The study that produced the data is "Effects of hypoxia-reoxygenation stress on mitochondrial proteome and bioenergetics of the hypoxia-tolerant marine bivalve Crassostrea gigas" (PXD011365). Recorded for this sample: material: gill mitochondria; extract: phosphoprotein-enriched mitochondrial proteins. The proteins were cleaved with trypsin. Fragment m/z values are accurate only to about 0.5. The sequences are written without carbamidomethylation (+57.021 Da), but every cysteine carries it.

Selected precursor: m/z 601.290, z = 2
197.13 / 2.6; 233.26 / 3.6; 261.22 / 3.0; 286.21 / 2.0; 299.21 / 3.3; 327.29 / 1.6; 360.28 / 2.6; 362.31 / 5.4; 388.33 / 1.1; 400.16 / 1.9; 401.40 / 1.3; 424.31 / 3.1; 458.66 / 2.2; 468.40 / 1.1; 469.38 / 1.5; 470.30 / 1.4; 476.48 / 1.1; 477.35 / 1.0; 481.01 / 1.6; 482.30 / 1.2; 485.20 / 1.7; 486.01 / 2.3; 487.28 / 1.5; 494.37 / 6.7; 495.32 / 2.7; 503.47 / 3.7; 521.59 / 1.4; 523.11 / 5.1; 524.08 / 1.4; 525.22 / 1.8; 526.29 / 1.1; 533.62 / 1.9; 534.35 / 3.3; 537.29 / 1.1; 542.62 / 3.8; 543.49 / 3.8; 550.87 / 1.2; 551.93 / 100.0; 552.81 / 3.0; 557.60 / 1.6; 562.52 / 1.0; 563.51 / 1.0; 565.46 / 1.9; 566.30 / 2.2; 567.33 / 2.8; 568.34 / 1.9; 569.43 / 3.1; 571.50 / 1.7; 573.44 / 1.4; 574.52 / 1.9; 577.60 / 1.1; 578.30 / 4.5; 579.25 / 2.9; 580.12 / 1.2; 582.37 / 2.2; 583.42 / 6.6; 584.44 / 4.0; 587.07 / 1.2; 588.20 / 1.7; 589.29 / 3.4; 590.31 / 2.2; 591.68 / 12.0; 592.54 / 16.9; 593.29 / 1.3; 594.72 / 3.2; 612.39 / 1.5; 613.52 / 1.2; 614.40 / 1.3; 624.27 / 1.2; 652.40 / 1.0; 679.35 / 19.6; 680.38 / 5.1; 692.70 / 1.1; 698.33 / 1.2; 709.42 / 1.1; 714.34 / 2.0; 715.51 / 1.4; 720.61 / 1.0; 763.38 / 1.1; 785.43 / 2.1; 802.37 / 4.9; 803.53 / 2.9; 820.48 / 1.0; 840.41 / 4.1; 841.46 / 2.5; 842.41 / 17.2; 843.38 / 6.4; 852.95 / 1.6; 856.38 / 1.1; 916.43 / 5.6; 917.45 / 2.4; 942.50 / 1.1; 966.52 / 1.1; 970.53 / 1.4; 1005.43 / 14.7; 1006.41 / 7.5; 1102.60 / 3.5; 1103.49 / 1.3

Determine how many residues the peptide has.
11 amino acid residues.

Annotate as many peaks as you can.
362.31 -> y4; 578.30 -> y6 +TD; 679.35 -> y7 +T; 842.41 -> y8 +Y; 1005.43 -> y9 +Y; 1102.60 -> y10 +P; 551.93 -> y10^2+; 197.13 -> b2 +VP; 360.28 -> b3 +Y; 840.41 -> b7; 592.54 -> precursor-H2O^2+; 680.38 -> y7 13C; 841.46 -> b7 13C; 843.38 -> y8 13C; 1006.41 -> y9 13C; 1103.49 -> y10 13C

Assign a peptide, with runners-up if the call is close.
VPYYTTDGSAK
Posterior probability: 99%